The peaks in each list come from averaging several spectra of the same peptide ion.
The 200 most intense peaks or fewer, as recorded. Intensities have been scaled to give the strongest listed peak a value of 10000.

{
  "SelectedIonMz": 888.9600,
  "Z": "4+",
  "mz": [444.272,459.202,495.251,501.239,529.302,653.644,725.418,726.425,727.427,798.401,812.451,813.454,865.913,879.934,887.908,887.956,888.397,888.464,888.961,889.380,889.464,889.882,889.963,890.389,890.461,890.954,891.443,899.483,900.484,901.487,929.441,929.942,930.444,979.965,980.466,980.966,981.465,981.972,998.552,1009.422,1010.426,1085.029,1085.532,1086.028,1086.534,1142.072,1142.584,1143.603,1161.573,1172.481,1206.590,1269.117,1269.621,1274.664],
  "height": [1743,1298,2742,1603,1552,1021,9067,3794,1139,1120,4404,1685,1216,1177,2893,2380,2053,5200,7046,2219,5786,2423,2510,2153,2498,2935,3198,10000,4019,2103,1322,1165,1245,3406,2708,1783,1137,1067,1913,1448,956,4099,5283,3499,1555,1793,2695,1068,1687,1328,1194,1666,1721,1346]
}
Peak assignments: y9 at 899.483 | y7 at 725.418 | b20 2+ isotope at 1085.532 | y8 at 812.451 | b20 2+ at 1085.029 | y9 isotope at 900.484 | y7 isotope at 726.425 | b20 2+ 2nd isotope at 1086.028 | b18 2+ at 979.965 | b18 2+ isotope at 980.466 | y9 2nd isotope at 901.487 | y10 at 998.552 | b18 2+ 2nd isotope at 980.966 | b24-H2O 2+ isotope at 1269.621 | y8 isotope at 813.454 | b24-H2O 2+ at 1269.117 | b20 2+ 3rd isotope at 1086.534 | y5 at 529.302 | b17 2+ at 929.441 | b17 2+ 2nd isotope at 930.444 | b17 2+ isotope at 929.942 | y7 2nd isotope at 727.427 | b18 2+ 3rd isotope at 981.465 | b18 3+ at 653.644
Proposed sequence: KYEDLLDGSGSSVHQIQTPIIEGSVSSPVVSAPR [0.60]

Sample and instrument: Sample species: Zea mays. Fragmentation = CID.